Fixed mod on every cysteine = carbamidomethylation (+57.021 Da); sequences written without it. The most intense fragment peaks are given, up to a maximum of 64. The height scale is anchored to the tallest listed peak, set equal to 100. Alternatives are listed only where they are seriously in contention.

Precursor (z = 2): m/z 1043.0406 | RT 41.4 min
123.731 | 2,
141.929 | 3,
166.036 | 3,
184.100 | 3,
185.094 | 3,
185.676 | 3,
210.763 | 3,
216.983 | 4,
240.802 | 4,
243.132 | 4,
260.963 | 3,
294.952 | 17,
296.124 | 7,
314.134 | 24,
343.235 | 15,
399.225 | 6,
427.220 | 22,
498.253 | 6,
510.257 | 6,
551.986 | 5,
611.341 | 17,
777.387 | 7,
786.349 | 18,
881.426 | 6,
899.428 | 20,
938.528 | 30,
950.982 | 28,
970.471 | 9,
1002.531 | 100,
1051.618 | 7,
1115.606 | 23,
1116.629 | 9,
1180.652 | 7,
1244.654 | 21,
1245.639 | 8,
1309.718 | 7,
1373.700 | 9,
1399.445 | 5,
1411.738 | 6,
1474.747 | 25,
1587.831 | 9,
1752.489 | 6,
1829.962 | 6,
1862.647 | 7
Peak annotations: 343.235 (y3 +PVK), 1002.531 (y9), 1115.606 (y10 +L), 1244.654 (y11 +E), 1373.700 (y12 +E), 1474.747 (y13 +T), 1587.831 (y14 +I), 950.982 (y17 2+ +PSE), 498.253 (b5), 611.341 (b6 +I), 970.471 (b9 +TEE), 938.528 (y9-CH4SO), 1051.618 (y10-CH4SO), 1180.652 (y11-CH4SO), 185.094 (internal-PS), 243.132 (internal-EI), 296.124 (internal-PSE-H2O), 314.134 (internal-PSE), 427.220 (internal-PSEI)
Proposed sequence: LAPSEITEELPSSQLM(+15.99)PVK
Est. probability: 90%
Other possibilities: none found
Modifications: oxidation on M16
Theoretical neutral mass: 2084.0711 Da
Precursor error: -2.1 ppm
Source protein: Zinc finger protein 396 (ZNF396, Q96N95)
Taxon: Homo sapiens
Residues the ladder does not order: L1-A2, P3-E5, P11-M16, P17-K19

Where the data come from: Derived from Homo sapiens. Digest: trypsin. The peptide ions were fragmented by HCD.